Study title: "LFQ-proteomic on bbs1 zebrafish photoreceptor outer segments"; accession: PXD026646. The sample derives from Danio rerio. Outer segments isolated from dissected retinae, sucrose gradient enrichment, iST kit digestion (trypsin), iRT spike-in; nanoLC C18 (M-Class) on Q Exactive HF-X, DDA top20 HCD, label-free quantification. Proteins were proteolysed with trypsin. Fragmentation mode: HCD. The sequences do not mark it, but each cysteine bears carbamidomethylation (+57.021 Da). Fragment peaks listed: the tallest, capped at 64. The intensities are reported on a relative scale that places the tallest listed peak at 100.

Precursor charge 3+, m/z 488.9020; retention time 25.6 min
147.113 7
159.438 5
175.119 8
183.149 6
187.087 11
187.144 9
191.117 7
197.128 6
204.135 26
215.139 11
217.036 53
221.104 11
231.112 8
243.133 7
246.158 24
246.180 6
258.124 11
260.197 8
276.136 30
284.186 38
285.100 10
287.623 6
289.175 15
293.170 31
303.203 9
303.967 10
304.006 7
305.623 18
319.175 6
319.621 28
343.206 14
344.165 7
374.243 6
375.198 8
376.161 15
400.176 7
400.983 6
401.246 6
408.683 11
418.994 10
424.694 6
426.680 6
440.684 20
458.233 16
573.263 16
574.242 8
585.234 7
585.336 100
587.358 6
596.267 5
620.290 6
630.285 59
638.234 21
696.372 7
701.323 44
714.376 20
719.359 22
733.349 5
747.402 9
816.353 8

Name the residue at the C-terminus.
R (arginine).

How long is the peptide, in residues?
A total of 12 residues.

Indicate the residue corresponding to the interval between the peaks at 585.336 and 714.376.
Difference 129.040, in line with glutamate (E) (residue mass 129.043).

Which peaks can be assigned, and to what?
175.119 y1; 246.158 y2; 375.198 y3; 585.336 y5; 293.170 y5++; 714.376 y6; 285.100 b2; 638.234 b5; 319.621 b5++; 376.161 b6++; 440.684 b7++; 696.372 y6-H2O; 221.104 b2-CH4SO

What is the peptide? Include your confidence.
M[Oxidation]HESHLEPIEAR [99%]

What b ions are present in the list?
b2, b5, b6 and b7.

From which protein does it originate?
Amino acid transporter (slc1a2b, A0A8N7UZX7), residues 10 to 21.

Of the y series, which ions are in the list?
y1, y2, y3, y5 and y6.

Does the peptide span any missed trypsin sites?
No, none.